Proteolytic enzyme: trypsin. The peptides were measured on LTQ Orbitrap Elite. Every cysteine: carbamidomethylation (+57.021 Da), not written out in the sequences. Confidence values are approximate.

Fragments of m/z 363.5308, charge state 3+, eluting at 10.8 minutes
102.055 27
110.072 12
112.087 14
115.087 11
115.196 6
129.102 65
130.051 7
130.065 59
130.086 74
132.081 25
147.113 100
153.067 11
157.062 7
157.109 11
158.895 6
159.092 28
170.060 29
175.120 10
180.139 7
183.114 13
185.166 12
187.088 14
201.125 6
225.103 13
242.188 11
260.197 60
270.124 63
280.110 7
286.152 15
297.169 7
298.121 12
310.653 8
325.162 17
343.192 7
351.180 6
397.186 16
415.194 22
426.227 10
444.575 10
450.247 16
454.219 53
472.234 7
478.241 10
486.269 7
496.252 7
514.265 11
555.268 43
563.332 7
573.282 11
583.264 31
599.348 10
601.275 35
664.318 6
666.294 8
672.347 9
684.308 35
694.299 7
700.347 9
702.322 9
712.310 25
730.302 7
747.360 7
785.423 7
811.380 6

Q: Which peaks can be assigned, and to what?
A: y1 +K at 147.113, y2 +L at 260.197, y3^2 +V at 180.139, b3 +EWR at 472.234, b4 +E at 601.275, b5 +E at 730.302, b6^2 +V at 415.194, y1-H2O at 129.102, y1-NH3 at 130.086, y2-H2O at 242.188, y5-H2O at 599.348, b2-H2O at 298.121, b3-H2O at 454.219, b4-H2O at 583.264, b5-H2O at 712.310, b6-H2O at 811.380, a1 at 102.055, a4 at 573.282, a5 at 702.322, int RE at 286.152, int REEV at 514.265, imm R-NH3 at 112.087, imm W at 159.092

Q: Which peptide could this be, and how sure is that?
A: EWREEVLK (very high)